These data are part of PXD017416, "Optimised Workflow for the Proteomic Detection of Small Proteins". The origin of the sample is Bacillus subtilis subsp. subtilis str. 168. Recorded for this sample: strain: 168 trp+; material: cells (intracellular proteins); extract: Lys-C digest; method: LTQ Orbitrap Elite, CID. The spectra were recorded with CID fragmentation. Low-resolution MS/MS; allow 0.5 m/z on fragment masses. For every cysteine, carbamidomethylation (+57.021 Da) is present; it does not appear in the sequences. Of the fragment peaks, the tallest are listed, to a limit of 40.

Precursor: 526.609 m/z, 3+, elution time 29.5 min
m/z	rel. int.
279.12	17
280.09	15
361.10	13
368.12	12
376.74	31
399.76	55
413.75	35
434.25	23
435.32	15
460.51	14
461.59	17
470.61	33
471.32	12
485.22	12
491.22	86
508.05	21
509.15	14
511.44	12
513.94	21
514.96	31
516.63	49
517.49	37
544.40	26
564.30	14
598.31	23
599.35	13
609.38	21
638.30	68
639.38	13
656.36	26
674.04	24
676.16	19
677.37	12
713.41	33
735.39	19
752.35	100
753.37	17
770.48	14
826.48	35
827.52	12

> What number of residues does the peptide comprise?
Residues: 15.

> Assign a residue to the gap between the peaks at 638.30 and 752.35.
The interval measures 114.05 and matches asparagine (N), residue mass 114.04.

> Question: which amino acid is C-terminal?
K (lysine).

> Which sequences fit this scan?
VKGELEGINFGESAK - firm, 99%

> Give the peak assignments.
y7 2+ (376.74); b8 2+ (413.75); y4 (434.25); b9 2+ (470.61); y5 (491.22); b10 2+ (544.40); y6 (638.30); y6 isotope (639.38); b6 (656.36); y13 2+ (676.16); b7 (713.41); y7 (752.35); y7 isotope (753.37); b8 (826.48); b8 isotope (827.52)

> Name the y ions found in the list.
y4, y5, y6, y7 and y13.

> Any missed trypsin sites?
1 left uncut: after K2.

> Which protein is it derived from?
2,3,4,5-tetrahydropyridine-2,6-dicarboxylate N-acetyltransferase (dapH, O34981), residues 26 to 40.